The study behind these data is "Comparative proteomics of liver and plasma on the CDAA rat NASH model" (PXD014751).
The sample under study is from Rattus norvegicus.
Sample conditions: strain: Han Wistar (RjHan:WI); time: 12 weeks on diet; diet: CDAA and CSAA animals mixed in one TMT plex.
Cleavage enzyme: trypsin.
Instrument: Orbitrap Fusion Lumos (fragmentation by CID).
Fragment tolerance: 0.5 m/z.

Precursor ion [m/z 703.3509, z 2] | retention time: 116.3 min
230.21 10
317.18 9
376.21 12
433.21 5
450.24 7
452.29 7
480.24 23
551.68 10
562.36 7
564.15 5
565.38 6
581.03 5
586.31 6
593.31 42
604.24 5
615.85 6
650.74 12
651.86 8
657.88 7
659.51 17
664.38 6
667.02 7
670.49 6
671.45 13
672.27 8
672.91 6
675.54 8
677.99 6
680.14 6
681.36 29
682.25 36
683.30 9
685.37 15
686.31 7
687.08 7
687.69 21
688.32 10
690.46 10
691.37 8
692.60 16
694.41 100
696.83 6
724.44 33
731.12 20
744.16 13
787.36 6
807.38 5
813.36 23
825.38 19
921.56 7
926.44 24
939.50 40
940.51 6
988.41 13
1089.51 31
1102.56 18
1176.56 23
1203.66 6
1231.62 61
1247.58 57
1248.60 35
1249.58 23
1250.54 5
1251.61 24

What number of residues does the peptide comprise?
9 amino acid residues.

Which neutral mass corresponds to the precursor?
1404.687 Da, from (m/z − 1.00728) × 2.

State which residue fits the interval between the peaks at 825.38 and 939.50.
The interval measures 114.12 and matches asparagine (N), residue mass 114.04.

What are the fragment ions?
317.18 [b1], 450.24 [y3-NH3], 452.29 [a2], 480.24 [b2], 564.15 [y4-NH3], 565.38 [a3], 593.31 [b3], 664.38 [y5-H2O], 682.25 [y5], 683.30 [y5 iso1], 694.41 [prec-H2O²⁺], 724.44 [b4], 807.38 [b5-H2O], 813.36 [y6], 825.38 [b5], 921.56 [b6-H2O], 926.44 [y7], 939.50 [b6], 940.51 [b6 iso1], 1089.51 [y8], 1102.56 [b7], 1203.66 [a8], 1231.62 [b8]

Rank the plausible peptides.
1. (+229.16)-SYLMTNYER	99%